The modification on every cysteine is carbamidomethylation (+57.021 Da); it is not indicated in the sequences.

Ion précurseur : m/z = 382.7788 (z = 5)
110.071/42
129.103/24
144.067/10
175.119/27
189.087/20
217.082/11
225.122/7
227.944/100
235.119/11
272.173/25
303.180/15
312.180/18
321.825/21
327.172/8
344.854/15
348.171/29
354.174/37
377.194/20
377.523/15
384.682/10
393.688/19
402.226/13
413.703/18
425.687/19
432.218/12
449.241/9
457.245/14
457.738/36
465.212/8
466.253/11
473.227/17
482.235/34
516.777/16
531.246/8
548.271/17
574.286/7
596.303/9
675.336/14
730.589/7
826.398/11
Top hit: M(+15.99)EKDKSDPHTEFHHR
Match confidence: confident, 99%
Molecular formula: C80H120N26O27S; Calculated monoisotopic mass: 1908.8537 Da; Matched intensity: 38%; Bonds covered: 7 of 14; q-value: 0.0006
Peak identities: imm. H = 110.071, y8³⁺ = 354.174, y7²⁺ = 482.235, y1 = 175.119, y7³⁺ = 321.825, b7²⁺ = 425.687, y2 = 312.180, y6²⁺ = 413.703, y7-H2O²⁺ = 473.227, y3-NH3 = 432.218, y6 = 826.398, y4 = 596.303, y3 = 449.241, b8-H2O²⁺ = 465.212, y3²⁺ = 225.122

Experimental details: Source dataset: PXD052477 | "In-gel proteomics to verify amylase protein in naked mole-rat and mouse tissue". The study covers Mus musculus and Heterocephalus glaber. Conditions of this sample: extract: in-gel tryptic digest. Protease: trypsin. Instrument used: Orbitrap Exploris 480. Fragmentation used: HCD.